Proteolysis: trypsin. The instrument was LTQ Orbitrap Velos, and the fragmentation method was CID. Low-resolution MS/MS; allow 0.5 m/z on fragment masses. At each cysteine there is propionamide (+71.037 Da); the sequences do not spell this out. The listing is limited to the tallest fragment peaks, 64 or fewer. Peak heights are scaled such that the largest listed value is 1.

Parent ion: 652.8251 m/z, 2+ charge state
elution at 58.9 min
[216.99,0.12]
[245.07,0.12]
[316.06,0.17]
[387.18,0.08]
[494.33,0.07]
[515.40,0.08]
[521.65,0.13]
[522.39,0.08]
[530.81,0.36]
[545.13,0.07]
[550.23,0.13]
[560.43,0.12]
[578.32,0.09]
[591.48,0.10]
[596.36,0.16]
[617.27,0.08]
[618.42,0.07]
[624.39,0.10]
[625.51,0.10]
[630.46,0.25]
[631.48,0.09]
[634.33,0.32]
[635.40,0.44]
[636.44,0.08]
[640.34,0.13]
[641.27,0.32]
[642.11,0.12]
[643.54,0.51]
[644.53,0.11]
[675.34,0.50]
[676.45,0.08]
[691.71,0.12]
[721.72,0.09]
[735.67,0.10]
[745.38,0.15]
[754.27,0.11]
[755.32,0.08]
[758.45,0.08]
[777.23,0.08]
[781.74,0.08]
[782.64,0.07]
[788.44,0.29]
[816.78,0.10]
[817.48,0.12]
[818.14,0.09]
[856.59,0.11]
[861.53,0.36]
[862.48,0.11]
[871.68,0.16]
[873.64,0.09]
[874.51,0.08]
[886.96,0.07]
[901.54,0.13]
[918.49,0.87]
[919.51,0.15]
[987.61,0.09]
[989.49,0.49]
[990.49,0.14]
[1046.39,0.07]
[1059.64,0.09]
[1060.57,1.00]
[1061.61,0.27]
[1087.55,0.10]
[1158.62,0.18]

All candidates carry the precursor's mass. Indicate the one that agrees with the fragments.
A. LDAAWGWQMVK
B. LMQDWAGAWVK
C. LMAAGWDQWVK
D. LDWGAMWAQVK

LMAAGWDQWVK, candidate C.

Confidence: almost certain, 99%
Annotated peaks:
ion	m/z
b2	245.07
b3	316.06
b4	387.18
y9++	530.81
y4	560.43
y10++	596.36
b6	630.46
b6 13C	631.48
p-H2O++	643.54
y5	675.34
y5 13C	676.45
b7	745.38
y6	861.53
y6 13C	862.48
y7	918.49
y7 13C	919.51
y8	989.49
y8 13C	990.49
b9	1059.64
y9	1060.57
y9 13C	1061.61
b10	1158.62